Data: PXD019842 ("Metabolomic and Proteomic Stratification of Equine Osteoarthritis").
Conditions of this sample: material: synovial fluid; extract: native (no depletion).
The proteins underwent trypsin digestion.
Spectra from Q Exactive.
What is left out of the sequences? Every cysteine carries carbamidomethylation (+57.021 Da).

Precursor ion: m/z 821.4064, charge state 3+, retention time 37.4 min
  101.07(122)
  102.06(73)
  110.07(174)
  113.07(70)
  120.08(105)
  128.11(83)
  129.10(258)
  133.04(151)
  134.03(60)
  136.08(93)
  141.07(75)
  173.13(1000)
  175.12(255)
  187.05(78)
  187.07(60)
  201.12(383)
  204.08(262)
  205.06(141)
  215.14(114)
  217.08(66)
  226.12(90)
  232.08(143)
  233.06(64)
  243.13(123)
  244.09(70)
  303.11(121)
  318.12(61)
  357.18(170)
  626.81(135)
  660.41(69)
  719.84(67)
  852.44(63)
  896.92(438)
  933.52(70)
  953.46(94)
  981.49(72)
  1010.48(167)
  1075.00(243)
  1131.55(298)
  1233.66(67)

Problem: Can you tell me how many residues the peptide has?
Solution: Its length is 20 residues.

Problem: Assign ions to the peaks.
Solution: y(1) +R = 175.12, y(6) = 852.44, y(7) +E = 981.49, y(9)^2 +RD = 626.81, y(11)^2 +AD = 719.84, y(14)^2 +PQE = 896.92, y(15)^2 +L = 953.46, y(16)^2 +N = 1010.48, y(17)^2 +E = 1075.00, y(18)^2 +L = 1131.55, b(2) +TV = 201.12, y(2)-NH3 = 318.12, a(2) = 173.13, internal-AD = 187.07, internal-LE-CO = 215.14, internal-PQ = 226.12, internal-LE = 243.13, internal-EN = 244.09, internal-LEN = 357.18, Imm-Q = 101.07, Imm-E = 102.06, Imm-C(cam) = 133.04, Imm-Y = 136.08

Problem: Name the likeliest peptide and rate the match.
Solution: TVLENLPQEADRDEYQLLCR
P(correct): 0.99